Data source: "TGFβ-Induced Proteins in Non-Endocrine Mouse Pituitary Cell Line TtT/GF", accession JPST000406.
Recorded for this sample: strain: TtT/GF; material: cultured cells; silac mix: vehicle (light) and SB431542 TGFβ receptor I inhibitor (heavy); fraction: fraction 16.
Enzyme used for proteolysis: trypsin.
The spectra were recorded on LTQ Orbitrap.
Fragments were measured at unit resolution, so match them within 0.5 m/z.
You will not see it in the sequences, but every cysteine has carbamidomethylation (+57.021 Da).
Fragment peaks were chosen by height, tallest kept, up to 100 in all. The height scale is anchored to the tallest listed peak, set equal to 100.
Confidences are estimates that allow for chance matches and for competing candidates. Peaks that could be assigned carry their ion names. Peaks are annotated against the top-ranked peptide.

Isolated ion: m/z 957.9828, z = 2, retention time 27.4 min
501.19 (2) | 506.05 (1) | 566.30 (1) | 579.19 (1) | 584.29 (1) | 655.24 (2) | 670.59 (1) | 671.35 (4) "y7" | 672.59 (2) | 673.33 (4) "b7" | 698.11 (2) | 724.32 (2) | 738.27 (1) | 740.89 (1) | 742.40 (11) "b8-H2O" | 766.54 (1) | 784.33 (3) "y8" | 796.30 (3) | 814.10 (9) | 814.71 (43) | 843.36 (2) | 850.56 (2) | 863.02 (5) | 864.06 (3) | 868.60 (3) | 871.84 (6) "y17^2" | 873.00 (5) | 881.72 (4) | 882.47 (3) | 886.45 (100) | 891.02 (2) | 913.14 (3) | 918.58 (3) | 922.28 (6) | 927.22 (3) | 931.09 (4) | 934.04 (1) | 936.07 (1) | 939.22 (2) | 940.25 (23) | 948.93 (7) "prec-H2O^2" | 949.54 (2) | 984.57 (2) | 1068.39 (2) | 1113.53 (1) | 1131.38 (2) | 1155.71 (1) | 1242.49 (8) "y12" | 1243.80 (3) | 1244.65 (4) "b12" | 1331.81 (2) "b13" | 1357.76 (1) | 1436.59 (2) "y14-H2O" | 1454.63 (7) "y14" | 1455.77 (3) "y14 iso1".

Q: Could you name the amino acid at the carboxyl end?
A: Lysine, written K.

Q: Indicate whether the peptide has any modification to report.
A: Yes, record a heavy SILAC label on K5 and a heavy SILAC label on K19.

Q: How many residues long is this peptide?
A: A total of 19 residues.

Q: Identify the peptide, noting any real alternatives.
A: ATGPK[+6.0201]PDSSHFISGSASEK[+6.0201]
Reliability: firm
Other possibilities: -

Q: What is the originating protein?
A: LIM domain only 7 (Lmo7, A0AAQ4VMW3), residues 951 to 969.